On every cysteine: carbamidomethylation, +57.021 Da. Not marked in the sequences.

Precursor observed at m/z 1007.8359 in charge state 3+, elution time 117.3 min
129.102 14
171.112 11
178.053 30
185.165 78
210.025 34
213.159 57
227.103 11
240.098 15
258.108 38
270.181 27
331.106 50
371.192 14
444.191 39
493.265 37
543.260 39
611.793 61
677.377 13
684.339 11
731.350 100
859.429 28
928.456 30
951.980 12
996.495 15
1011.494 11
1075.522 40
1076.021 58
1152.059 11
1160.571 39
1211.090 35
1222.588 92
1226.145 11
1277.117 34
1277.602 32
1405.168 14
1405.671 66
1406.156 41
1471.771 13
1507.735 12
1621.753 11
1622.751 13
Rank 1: VLGEAMTGISQNAKN(deam)GNLPEFGDAISTASK (0.55); VLGEAMTGISQNAKNGN(deam)LPEFGDAISTASK (0.25); VLGEAMTGISQN(deam)AKNGNLPEFGDAISTASK (0.05)
These differ only in where the modification sits.
Source protein: Talin-1 (TLN1, Q9Y490); Location: 1402-1431; Species: Homo sapiens; Measured neutral mass: 3020.486 Da
Ions assigned, assuming the first:
129.102  y1-H2O
171.112  LG internal
185.165  a2
213.159  b2
227.103  PE internal
240.098  GEA-H2O internal
258.108  GEA internal
270.181  b3
371.192  LGEA internal
493.265  y5
611.793  y12^2
677.377  y7
684.339  b7-H2O
996.495  y10
1075.522  y21^2
1076.021  y21^2 M+1
1152.059  y23-NH3^2
1160.571  y23^2
1211.090  y24^2
1222.588  y12
1405.168  y28^2
1621.753  y16
1622.751  y16 M+1

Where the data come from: The biological source of the sample is Homo sapiens. Proteins were digested with trypsin. Fragmentation mode: HCD.